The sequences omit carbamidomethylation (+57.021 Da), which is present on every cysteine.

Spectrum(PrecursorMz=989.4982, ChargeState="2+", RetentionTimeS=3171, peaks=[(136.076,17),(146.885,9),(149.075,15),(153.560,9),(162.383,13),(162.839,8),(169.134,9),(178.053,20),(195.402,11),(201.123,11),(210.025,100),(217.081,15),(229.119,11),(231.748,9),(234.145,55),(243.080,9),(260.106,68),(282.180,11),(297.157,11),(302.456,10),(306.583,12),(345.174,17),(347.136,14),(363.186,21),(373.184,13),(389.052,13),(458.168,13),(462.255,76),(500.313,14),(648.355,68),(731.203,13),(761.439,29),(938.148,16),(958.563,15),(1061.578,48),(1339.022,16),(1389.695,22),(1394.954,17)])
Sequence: MQSELDNVNSVLSVVESK
Conf.: 99%
Modified residues: none | Formula: C82H140N22O32S | Calculated monoisotopic mass: 1976.9725 Da | Mass error: +4.7 ppm | Share of listed intensity explained: 53% | Bonds covered: 8 of 17 | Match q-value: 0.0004 | Source protein: Myosin-9 (LOC106564685, A0A1S3L5Z9) | Observed mass: 1976.982 Da
Peak assignments: 234.145 = y2 +SK, 363.186 = y3 +E, 462.255 = y4 +V, 648.355 = y6 +SV, 761.439 = y7 +L, 1061.578 = y10 +NSV, 260.106 = b2 +MQ, 347.136 = b3 +S, 345.174 = y3-H2O, 243.080 = b2-NH3, 458.168 = b4-H2O, 201.123 = LS internal, 217.081 = SE internal, 229.119 = LD internal

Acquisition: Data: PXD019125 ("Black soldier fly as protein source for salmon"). The material is from Salmo salar. Sample conditions: material: skin mucus; time: 7 weeks of feeding. The protease used was trypsin. MS2 spectra: HCD, acquired on Q Exactive.